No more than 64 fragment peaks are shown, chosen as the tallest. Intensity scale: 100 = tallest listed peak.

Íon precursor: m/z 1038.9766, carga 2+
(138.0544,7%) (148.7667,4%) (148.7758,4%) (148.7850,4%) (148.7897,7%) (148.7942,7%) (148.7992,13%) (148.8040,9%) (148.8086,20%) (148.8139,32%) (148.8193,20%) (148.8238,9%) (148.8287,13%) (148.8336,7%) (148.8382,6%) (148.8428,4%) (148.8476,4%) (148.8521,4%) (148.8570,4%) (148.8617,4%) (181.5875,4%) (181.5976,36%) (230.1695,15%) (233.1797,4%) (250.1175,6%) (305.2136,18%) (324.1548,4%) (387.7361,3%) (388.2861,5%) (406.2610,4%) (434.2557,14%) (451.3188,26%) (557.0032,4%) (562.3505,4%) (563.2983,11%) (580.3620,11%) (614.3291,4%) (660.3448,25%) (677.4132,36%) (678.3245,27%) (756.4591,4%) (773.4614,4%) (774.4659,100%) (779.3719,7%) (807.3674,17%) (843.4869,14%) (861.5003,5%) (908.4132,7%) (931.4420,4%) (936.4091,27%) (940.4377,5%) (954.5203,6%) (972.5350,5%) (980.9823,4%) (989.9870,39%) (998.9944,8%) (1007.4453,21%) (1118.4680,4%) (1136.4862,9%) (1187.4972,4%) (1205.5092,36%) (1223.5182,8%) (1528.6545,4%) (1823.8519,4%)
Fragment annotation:
305.2136  cleaved tag
324.1548  internal-PPE
406.2610  a1
434.2557  b1
451.3188  y1
562.3505  y2-18
563.2983  b2
580.3620  y2
677.4132  y3
678.3245  b3
756.4591  y4-18
774.4659  y4
779.3719  a4
807.3674  b4
843.4869  y5-98
908.4132  a5
936.4091  b5
972.5350  y6-98
989.9870  parent-98(2+)
1007.4453  b6
1118.4680  b7-18
1136.4862  b7
1205.5092  b8-98
1528.6545  b11-98
Assignment: (tmtpro)-EEDEEAES(ph)PPEK(tmtpro) 99%
Modifications: a TMTpro tag on the N-terminus, phosphorylation on S8 and a TMTpro tag on K12
Molecular formula: C72[13C]14H136N15[15N]4O37P
Protein match: Nuclear ubiquitous casein and cyclin-dependent kinase substrate 1 (Nucks1, Q80XU3)
Residues: 207-218
Organism: Mus musculus
Observed mass: 2075.939 Da
Stretches of unproven order: none

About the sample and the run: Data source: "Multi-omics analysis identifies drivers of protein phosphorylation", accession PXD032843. The sample is from Mus musculus. The study asks which genetic factors drive protein phosphorylation across genetically diverse mice. Heart, kidney and liver from one male and one female mouse of each of 58 Collaborative Cross strains were profiled for proteins, phosphopeptides and transcripts. Phosphorylation QTL were mapped and mediation analysis identified kinases and other regulators. Each run is a TMT multiplex of many mice. Sample details: strain: Collaborative Cross strains (mixed in multiplex); material: heart; treatment: fasted 6 hours; extract: Fe-NTA phosphopeptide enrichment; multiplexed samples: male and female mice of 58 Collaborative Cross strains plus pooled reference. The enzyme used for digestion was trypsin. Peptide fragmentation: HCD.